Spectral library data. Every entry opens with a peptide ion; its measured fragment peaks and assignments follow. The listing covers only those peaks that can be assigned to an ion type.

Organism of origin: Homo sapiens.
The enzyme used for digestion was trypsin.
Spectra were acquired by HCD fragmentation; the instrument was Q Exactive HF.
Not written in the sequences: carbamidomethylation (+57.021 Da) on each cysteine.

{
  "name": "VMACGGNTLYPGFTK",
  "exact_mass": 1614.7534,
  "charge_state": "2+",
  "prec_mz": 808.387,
  "mz_array": [120.081, 129.102, 130.086, 133.043, 136.076, 147.113, 155.081, 203.121, 204.080, 230.150, 231.116, 232.075, 248.160, 302.152, 389.124, 395.229, 403.198, 452.250, 531.292, 549.303, 649.300, 694.354, 712.366, 825.450, 926.499, 1040.537, 1097.555, 1137.563, 1154.583, 1314.615, 1385.647],
  "intensity_array": [74, 125, 60, 82, 74, 113, 38, 354, 36, 29, 318, 84, 113, 145, 30, 47, 57, 66, 90, 999, 32, 33, 265, 64, 74, 33, 43, 35, 168, 84, 85],
  "ann": ["imm F", "y1-18", "y1-17", "imm C(cam)", "imm Y", "y1", "int PG", "a2", "int AC-28", "y2-18", "b2", "int AC", "y2", "b3", "int CGGN", "y3", "int PGFT", "y4", "y5-18", "y5", "y12-17^2", "y6-18", "y6", "y7", "y8", "y9", "y10", "y11-17", "y11", "y12", "y13"]
}
Estimated probability: 99%